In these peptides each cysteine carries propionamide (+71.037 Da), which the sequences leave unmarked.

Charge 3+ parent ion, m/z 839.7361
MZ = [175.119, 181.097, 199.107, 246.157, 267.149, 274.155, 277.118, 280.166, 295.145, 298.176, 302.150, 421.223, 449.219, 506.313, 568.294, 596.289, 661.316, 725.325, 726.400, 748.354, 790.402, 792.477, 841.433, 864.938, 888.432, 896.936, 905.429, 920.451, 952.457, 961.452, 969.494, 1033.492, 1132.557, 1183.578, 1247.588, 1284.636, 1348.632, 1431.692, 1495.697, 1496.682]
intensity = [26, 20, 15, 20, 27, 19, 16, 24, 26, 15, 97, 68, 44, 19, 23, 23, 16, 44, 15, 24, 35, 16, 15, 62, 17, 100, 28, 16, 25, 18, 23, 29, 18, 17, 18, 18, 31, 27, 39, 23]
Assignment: PGFFFEPTVFTDVQDHM[Oxidation]FIAR
ID confidence: 95%
Modified residues: oxidation on M17 | Mass error: +1.2 ppm | Explained intensity: 91% | From protein: 10-formyltetrahydrofolate dehydrogenase (ALDH1L1, E1BMG9) | Protein positions: 782-802 | Organism: Bos taurus | Neutral mass: 2516.186 Da | Order not fixed by the main ion series: P1-F3, P7-V9, H16-M17, F18-I19
Fragment assignments:
ion	m/z
y1	175.119
y2	246.157
y4	506.313
y6	790.402
y7	905.429
y8	1033.492
y9	1132.557
y10	1247.588
y11	1348.632
y12	1495.697
y12++	748.354
y15++	896.936
y16++	961.452
b3	302.150
b4	449.219
b5	596.289
b6	725.325
y6-CH4SO	726.400
y7-CH4SO	841.433
y8-CH4SO	969.494
y11-CH4SO	1284.636
y15-CH4SO++	864.938
y15-NH3++	888.432
y16-H2O++	952.457
a3	274.155
a4	421.223
a5	568.294
internal PT-H2O	181.097
internal PT	199.107
internal FF-CO	267.149
internal FE	277.118
internal PTV-H2O	280.166
internal FF	295.145
internal PTV	298.176
internal PTVFTD	661.316

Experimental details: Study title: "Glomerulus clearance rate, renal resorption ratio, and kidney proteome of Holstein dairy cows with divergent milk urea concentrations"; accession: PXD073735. Sample source (organism): Bos taurus. Conditions of this sample: strain: German Holstein; material: kidney cortex and medulla; medium: total mixed ration, 15% crude protein. Digestion protease: trypsin. Spectra from Q Exactive HF.